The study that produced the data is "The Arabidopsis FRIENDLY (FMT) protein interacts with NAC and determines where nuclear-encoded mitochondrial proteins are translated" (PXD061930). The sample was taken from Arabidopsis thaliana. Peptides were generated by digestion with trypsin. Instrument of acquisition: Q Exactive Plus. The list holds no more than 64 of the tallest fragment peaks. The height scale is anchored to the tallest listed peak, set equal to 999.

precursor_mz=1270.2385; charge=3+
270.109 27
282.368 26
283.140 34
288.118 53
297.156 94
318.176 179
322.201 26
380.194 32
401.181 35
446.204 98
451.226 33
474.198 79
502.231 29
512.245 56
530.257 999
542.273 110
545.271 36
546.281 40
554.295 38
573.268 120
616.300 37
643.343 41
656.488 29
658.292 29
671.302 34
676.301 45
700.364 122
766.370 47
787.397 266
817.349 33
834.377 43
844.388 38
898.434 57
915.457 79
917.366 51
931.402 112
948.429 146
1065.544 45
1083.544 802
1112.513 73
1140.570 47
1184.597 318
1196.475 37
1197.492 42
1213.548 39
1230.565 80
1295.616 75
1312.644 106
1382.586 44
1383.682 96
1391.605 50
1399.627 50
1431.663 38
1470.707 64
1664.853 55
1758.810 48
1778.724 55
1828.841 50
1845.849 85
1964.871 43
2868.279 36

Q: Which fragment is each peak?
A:
* 318.176 = y4
* 530.257 = y6
* 643.343 = y7
* 700.364 = y8
* 787.397 = y9
* 915.457 = y10
* 1083.544 = y12
* 542.273 = y12^2
* 1184.597 = y13
* 1312.644 = y14
* 1383.682 = y15
* 1470.707 = y16
* 1758.810 = y19
* 1845.849 = y20
* 288.118 = b3
* 474.198 = b4
* 573.268 = b5
* 834.377 = b7
* 948.429 = b8
* 1230.565 = b11
* 512.245 = y6-18
* 898.434 = y10-17
* 1065.544 = y12-18
* 1295.616 = y14-17
* 1828.841 = y20-17
* 270.109 = b3-18
* 817.349 = b7-17
* 931.402 = b8-17
* 1213.548 = b11-17
* 1399.627 = b13-17
* 446.204 = a4
* 545.271 = a5
* 283.140 = PNA internal
* 297.156 = PAQ internal
* 401.181 = DWV internal
* 502.231 = TDWV internal
* 554.295 = PAQSGL internal

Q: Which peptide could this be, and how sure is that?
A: ATDWVFNNPNASVSDMDVSSSNSAQTPAQSGLPDGGGK
Match confidence: 99%

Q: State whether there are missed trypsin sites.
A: The peptide contains none.

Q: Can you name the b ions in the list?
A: b3, b4, b5, b7, b8 and b11.

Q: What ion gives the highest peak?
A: m/z 530.257 is labelled y6, which refers to the last 6 residues (PDGGGK), charge 1+.